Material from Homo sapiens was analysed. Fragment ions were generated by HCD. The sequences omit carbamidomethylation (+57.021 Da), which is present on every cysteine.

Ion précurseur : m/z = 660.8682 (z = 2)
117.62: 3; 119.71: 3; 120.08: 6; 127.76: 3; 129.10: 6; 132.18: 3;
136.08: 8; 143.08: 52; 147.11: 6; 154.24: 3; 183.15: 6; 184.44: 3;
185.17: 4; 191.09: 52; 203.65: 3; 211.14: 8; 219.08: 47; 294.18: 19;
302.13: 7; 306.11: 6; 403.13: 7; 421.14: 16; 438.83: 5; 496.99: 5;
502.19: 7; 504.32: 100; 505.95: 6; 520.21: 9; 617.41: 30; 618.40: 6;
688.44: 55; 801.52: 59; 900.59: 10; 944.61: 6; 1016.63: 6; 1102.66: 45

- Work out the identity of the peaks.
  - y1 +K, 147.11
- y2 +F, 294.18
- y4 +PI, 504.32
- y5 +L, 617.41
- y6 +A, 688.44
- y7 +L, 801.52
- y8 +V, 900.59
- y10 +SD, 1102.66
- b2 +SM, 219.08
- b3 +S, 306.11
- b4 +D, 421.14
- b5 +V, 520.21
- y1-H2O, 129.10
- b4-H2O, 403.13
- b5-H2O, 502.19
- a2, 191.09
- int(LP-CO), 183.15
- int(LP), 211.14
- int(SDV), 302.13
- immonium F, 120.08

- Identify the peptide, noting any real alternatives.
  {"SMSDVLALPIFK": 0.99}

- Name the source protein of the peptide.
  Upstream-binding protein 1 (UBP1, Q9NZI7), residues 36 to 47; the same sequence is also encoded elsewhere (other genes: 1).

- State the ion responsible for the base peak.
  The peak at m/z 504.32 belongs to y4, i.e. the last 4 residues (PIFK), charge 1+.

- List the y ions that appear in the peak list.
  y1, y2, y4, y5, y6, y7, y8 and y10.